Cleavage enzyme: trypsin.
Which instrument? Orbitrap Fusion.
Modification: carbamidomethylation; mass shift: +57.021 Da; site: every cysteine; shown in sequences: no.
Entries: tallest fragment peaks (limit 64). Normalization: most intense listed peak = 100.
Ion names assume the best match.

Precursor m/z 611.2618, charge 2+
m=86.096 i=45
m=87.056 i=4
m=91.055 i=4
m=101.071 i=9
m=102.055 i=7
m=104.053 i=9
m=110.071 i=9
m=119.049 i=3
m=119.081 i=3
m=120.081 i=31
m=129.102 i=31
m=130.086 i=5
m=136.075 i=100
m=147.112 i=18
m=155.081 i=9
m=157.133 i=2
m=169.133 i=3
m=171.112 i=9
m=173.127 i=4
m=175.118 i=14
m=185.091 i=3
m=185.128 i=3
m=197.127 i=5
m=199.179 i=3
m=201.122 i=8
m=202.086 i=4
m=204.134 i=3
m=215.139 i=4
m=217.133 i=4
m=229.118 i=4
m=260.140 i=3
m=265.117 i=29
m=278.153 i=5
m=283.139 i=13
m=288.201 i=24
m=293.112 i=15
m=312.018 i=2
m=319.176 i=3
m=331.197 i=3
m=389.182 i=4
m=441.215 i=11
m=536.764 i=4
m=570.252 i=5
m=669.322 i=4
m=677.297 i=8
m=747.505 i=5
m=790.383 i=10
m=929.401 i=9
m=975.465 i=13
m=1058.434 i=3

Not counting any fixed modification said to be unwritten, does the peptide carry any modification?
None.

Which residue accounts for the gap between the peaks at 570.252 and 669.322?
For a gap of 99.070, the match is valine (V), with residue mass 99.068.

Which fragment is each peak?
102.055 [immonium E], 104.053 [immonium M], 129.102 [y1-H2O], 130.086 [y1-NH3], 136.075 [immonium Y], 147.112 [y1], 260.140 [y2-H2O], 265.117 [a2], 278.153 [y2], 293.112 [b2], 441.215 [y3], 570.252 [y4], 669.322 [y5], 929.401 [y7], 1058.434 [y8]

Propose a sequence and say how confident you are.
YEEMVEYMK
Match confidence: near certain